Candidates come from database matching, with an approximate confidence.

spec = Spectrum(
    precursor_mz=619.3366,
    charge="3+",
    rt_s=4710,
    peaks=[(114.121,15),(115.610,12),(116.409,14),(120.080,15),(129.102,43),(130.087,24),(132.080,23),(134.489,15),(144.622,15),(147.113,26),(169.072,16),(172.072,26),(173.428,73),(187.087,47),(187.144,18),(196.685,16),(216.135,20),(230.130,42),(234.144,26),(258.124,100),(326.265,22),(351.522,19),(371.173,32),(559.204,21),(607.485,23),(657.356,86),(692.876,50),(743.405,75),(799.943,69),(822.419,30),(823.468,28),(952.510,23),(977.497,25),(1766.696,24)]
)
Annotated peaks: 258.124 is b2, 657.356 is y12^2, 743.405 is y14^2, 799.943 is y15^2, 692.876 is y13^2, 129.102 is y1-18, 230.130 is a2, 147.113 is y1, 234.144 is y2, 130.087 is y1-17, 216.135 is y2-18
Peptide call: AWITAPVALREGEDLSK (0.90)
Mods: none
Molecular formula: C83H134N22O26
Theoretical neutral mass: 1854.9840 Da
Matched intensity: 50%
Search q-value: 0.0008
Species: Homo sapiens
Order not shown by the fragments: A1-W2, P6-L15

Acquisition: Species of origin: Homo sapiens. Recorded for this sample: strain: HepG2; material: cell lysate; extract: RNA pulldown, in-gel tryptic digest. Protein digestion was performed with trypsin. Instrument: Orbitrap Fusion; fragmentation: HCD.